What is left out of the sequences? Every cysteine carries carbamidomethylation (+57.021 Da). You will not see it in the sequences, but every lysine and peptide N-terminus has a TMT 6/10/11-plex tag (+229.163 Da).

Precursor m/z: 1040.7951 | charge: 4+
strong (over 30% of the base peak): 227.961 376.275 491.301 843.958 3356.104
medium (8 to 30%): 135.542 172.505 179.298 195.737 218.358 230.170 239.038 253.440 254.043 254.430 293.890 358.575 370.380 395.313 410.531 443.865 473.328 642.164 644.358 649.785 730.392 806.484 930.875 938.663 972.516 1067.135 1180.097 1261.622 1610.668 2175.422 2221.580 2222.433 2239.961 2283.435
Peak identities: 376.275 [y1]; 491.301 [y2]; 806.484 [y5]; 730.392 [b11^2]; 843.958 [b13^2]; 972.516 [b15^2]; 1180.097 [b20^2]; 1261.622 [b21^2]; 230.170 [cleaved tag]
Peptide candidates:
1) ITVFSERDPANINWASAGAEYIVESTGVFTTIDK, 0.60
Observed mass: 4159.151 Da

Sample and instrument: Taxon: Drosophila melanogaster. Sample details: material: embryos; time: 18-24 h after egg laying; extract: anti-HA immunoprecipitation; mixed conditions: BRWD3-HA IP and Oregon-R control IP, 3 replicates each. Proteins were digested with trypsin. Mass spectrometer Orbitrap Fusion, fragmentation HCD.